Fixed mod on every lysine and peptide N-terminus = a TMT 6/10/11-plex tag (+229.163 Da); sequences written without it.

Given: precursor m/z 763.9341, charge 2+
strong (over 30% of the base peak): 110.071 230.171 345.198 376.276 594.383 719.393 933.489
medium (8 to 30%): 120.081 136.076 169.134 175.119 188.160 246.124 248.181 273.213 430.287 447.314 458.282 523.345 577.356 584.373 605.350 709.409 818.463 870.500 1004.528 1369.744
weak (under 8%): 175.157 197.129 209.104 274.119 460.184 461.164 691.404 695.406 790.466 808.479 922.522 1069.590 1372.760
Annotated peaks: 230.171 = cleaved tag, 345.198 = b1+, 376.276 = y1+, 719.393 = b4+, 933.489 = b6+, 594.383 = y3+, 458.282 = b2+, 120.081 = immonium F, 605.350 = b3+, 709.409 = y4+, 430.287 = a2+, 523.345 = y2+, 577.356 = a3+, 818.463 = b5+, 1004.528 = b7+, 922.522 = y6+, 691.404 = y4-H2O+, 1069.590 = y7+, 808.479 = y5+, 790.466 = y5-H2O+
Leading candidate: DLFNVDAFK (almost certain)
Matched intensity: 65%; Bonds covered: 8 of 8; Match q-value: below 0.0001; Organism: Homo sapiens; Residues whose order the peaks leave open: none

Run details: Species: Homo sapiens. Proteins were digested with trypsin. Instrument: LTQ Orbitrap (fragmentation by HCD).